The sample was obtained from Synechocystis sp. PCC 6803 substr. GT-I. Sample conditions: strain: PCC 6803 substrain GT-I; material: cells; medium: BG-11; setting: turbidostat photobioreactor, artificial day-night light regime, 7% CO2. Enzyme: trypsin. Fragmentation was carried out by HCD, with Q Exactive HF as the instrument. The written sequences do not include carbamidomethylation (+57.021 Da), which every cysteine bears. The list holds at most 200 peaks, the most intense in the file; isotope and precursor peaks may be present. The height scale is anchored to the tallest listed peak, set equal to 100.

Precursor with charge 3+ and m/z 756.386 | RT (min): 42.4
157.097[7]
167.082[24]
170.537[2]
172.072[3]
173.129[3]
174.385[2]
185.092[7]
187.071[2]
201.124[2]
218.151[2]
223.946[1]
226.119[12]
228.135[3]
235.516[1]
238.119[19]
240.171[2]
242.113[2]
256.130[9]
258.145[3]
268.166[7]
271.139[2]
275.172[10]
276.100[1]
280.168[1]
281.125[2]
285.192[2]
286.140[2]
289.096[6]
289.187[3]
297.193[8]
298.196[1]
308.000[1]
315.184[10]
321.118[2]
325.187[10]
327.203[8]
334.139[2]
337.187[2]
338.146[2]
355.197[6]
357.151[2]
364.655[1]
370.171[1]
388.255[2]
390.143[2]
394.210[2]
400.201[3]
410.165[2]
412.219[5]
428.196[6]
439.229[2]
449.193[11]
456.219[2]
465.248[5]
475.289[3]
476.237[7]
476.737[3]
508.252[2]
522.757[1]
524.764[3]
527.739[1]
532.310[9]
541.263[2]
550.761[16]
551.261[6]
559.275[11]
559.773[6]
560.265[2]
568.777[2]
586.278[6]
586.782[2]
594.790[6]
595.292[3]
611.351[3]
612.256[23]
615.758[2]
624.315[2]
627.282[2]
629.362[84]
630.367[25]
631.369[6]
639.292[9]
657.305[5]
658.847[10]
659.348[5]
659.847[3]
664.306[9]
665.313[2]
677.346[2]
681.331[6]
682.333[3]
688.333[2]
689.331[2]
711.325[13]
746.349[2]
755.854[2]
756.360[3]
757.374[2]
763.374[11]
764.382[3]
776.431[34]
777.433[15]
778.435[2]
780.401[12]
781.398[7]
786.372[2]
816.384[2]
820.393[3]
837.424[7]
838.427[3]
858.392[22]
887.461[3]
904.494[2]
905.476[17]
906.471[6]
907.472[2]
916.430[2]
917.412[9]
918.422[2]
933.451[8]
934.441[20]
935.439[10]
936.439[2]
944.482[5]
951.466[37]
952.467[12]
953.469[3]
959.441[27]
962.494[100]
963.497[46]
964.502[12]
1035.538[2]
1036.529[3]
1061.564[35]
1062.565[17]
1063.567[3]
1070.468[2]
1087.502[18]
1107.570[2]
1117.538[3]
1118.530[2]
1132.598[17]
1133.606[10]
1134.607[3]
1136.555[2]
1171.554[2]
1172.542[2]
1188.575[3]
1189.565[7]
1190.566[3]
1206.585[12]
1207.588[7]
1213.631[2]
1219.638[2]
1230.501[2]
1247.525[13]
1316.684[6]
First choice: GPAVNNQVGNPSAVGEFPGSLGAK
Est. probability: 99%
Explained intensity: 71% | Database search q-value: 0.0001 | Protein match: Phycobiliprotein ApcE (apcE, Q55544) | Position in protein: 488-511 | Organism: Synechocystis sp. | Precursor neutral mass: 2266.136 Da | Residues the ladder does not order: G1-A3, N6-Q7, A23-K24
Ions assigned: 218.151: y2 | 275.172: y3 | 388.255: y4 | 475.289: y5 | 532.310: y6 | 629.362: y7 | 315.184: y7++ | 776.431: y8 | 905.476: y9 | 962.494: y10 | 1061.564: y11 | 1132.598: y12 | 1219.638: y13 | 1316.684: y14 | 658.847: y14++ | 226.119: b3 | 325.187: b4 | 439.229: b5 | 681.331: b7 | 780.401: b8 | 837.424: b9 | 951.466: b10 | 1206.585: b13 | 201.124: y2-NH3 | 258.145: y3-NH3 | 611.351: y7-H2O | 887.461: y9-H2O | 944.482: y10-H2O | 664.306: b7-NH3 | 763.374: b8-NH3 | 820.393: b9-NH3 | 933.451: b10-H2O | 934.441: b10-NH3 | 1117.538: b12-H2O | 1188.575: b13-H2O | 1189.565: b13-NH3 | 297.193: a4 | 157.097: int(VG) | 167.082: int(PS-H2O) | 172.072: int(GN) | 185.092: int(PS) | 187.071: int(GE) | 228.135: int(QV) | 238.119: int(PSA-H2O) | 242.113: int(PGS) | 256.130: int(PSA) | 268.166: int(PAV) | 271.139: int(VGN) | 286.140: int(VGE) | 334.139: int(GEF) | 355.197: int(PSAV) | 357.151: int(NNQ) | 370.171: int(NPSA) | 412.219: int(PSAVG) | 456.219: int(VNNQ) | 541.263: int(PSAVGE) | 624.315: int(PAVNNQ) | 298.196: a4 isotope | 630.367: y7 isotope | 631.369: y7 2nd isotope | 659.348: y14++ isotope | 659.847: y14++ 2nd isotope | 665.313: b7-NH3 isotope | 682.333: b7 isotope | 764.382: b8-NH3 isotope | 777.433: y8 isotope | 778.435: y8 2nd isotope | 781.398: b8 isotope | 838.427: b9 isotope | 935.439: b10-NH3 isotope | 936.439: b10-NH3 2nd isotope | 952.467: b10 isotope | 953.469: b10 2nd isotope | 963.497: y10 isotope | 964.502: y10 2nd isotope | 1062.565: y11 isotope | 1063.567: y11 2nd isotope | 1133.606: y12 isotope | 1134.607: y12 2nd isotope | 1190.566: b13-NH3 isotope | 1207.588: b13 isotope